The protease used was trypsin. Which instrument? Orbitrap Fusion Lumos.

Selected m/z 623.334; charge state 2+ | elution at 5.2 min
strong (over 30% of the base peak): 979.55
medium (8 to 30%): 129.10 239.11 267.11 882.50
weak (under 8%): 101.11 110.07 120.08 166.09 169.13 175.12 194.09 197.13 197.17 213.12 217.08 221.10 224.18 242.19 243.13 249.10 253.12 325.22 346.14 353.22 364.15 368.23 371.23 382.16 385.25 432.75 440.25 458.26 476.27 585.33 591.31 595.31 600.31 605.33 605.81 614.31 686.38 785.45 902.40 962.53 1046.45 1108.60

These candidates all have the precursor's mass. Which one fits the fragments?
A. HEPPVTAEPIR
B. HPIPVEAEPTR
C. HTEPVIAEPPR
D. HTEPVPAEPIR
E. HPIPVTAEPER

Candidate A, HEPPVTAEPIR. Matched b and y fragment ions: 9 for A, 2 for B, 3 for C, 5 for D and 2 for E.

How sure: confident, 99%
Peak assignments: 979.55 = y9+ | 267.11 = b2+ | 882.50 = y8+ | 239.11 = a2+ | 249.10 = b2-H2O+ | 110.07 = immonium H | 686.38 = y6+ | 385.25 = y3+ | 1108.60 = y10+ | 785.45 = y7+ | 962.53 = y9-NH3+ | 169.13 = internal PV-CO | 585.33 = y5+ | 595.31 = internal PPVTAE | 368.23 = y3-NH3+ | 197.13 = internal PV | 175.12 = y1+ | 432.75 = y8-H2O++